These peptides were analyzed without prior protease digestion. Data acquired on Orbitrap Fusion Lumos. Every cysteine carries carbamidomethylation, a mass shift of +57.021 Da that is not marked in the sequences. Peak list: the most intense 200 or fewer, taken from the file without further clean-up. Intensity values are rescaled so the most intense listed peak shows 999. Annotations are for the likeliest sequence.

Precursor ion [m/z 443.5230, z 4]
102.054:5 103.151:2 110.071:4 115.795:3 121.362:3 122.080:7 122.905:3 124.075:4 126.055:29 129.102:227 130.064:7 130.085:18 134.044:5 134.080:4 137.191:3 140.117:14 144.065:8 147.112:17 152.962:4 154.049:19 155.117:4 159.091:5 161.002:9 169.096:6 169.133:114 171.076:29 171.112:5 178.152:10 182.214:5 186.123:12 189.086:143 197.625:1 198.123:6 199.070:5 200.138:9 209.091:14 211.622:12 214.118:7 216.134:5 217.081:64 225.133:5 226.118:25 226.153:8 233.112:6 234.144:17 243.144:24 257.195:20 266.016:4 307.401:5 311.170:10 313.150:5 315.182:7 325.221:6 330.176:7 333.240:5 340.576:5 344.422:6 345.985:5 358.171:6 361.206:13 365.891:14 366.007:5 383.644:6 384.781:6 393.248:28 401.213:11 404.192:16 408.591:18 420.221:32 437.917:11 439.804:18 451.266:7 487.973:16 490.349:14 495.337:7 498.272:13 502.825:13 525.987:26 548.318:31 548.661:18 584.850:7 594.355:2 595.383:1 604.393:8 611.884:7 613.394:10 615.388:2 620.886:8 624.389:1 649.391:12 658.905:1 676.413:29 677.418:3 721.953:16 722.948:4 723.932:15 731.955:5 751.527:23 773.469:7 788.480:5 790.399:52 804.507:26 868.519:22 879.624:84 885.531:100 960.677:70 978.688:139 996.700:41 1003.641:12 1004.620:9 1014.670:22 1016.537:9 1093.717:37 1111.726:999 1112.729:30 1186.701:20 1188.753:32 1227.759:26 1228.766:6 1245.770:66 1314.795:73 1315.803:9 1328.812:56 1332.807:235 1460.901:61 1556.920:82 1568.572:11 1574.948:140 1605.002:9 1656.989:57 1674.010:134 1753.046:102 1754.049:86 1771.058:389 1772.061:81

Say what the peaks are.
147.112	y_1+
234.144	y_2+
420.221	y_3+
548.318	y_4+
676.413	y_5+
804.507	y_6+
1003.641	y_8+
1188.753	y_10+
1245.770	y_11+
1332.807	y_12+
1460.901	y_13+
1574.948	y_14+
1674.010	y_15+
311.170	b_3+
365.891	b_11+++
408.591	b_12+++
129.102	y_1-H2O+
130.085	y_1-NH3+
216.134	y_2-H2O+
1227.759	y_11-H2O+
1314.795	y_12-H2O+
721.953	y_13-H2O++
1556.920	y_14-H2O+
1656.989	y_15-NH3+
211.622	b_4-NH3++
169.133	a_2+
1771.058	precursor+
243.144	internal GGK
330.176	internal NKS
159.091	immonium W
677.418	y_5+ isotope
1228.766	y_11-H2O+ isotope
1315.803	y_12-H2O+ isotope
1772.061	precursor+ isotope

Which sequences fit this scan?
PVNKSGGKAKKKKWSK
How sure: 99%

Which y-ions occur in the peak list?
y1, y2, y3, y4, y5, y6, y8, y10, y11, y12, y13, y14 and y15.